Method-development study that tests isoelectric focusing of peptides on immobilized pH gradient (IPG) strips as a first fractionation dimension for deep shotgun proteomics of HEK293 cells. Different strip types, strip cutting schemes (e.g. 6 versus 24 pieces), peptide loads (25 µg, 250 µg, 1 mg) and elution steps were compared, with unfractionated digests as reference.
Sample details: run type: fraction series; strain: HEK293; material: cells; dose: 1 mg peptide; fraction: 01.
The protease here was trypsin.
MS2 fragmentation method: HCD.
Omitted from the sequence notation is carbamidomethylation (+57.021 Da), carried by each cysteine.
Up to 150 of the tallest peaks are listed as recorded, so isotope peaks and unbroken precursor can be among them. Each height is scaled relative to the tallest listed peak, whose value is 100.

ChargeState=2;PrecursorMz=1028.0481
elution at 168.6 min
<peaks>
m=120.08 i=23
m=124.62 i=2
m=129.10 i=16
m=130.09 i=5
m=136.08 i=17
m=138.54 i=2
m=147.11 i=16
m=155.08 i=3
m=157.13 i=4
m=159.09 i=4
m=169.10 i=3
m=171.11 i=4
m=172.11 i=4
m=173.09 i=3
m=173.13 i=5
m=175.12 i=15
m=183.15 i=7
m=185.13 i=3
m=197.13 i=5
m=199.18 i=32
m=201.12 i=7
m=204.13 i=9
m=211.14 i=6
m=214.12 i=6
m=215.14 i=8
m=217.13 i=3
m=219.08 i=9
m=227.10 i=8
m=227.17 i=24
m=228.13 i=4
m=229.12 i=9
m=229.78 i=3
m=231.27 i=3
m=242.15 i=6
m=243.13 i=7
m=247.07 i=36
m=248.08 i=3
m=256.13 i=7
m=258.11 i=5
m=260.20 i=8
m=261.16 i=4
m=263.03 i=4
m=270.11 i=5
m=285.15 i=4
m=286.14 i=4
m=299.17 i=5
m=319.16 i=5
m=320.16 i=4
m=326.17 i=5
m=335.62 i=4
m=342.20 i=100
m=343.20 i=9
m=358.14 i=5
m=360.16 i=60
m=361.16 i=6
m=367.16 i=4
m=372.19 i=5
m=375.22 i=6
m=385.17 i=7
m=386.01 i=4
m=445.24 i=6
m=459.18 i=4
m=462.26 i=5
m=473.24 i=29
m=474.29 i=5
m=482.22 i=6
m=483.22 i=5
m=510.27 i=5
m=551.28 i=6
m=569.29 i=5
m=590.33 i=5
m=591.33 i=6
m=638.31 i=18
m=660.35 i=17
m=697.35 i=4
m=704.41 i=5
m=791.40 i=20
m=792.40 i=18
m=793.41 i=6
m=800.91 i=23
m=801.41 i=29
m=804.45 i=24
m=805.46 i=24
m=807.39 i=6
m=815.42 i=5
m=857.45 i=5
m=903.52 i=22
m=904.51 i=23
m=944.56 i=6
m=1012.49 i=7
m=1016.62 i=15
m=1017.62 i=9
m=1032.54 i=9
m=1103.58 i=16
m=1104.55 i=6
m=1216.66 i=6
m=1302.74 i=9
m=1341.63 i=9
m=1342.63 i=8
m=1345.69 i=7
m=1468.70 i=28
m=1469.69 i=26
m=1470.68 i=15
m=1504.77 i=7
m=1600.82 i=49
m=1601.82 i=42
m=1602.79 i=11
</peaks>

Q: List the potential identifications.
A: LIDLPGTELAQLMGEVDLK
Probability: 99%

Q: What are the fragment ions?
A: 147.11: y1, 260.20: y2, 375.22: y3, 474.29: y4, 660.35: y6, 791.40: y7, 1032.54: y9, 1103.58: y10, 1216.66: y11, 1345.69: y12, 1600.82: y15, 800.91: y15^2+, 857.45: y16^2+, 227.17: b2, 342.20: b3, 129.10: y1-18, 130.09: y1-17, 199.18: a2, 256.13: int. PGT, 286.14: int. GEV, 326.17: int. DLP, 385.17: int. PGTE, 569.29: int. PGTELA, 343.20: b3 isotope, 792.40: y7 isotope, 793.41: y7 2nd isotope, 801.41: y15^2+ isotope, 1601.82: y15 isotope

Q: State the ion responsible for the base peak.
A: Ion: b3. m/z: 342.20. Corresponds to the first 3 residues (LID), charge 1+.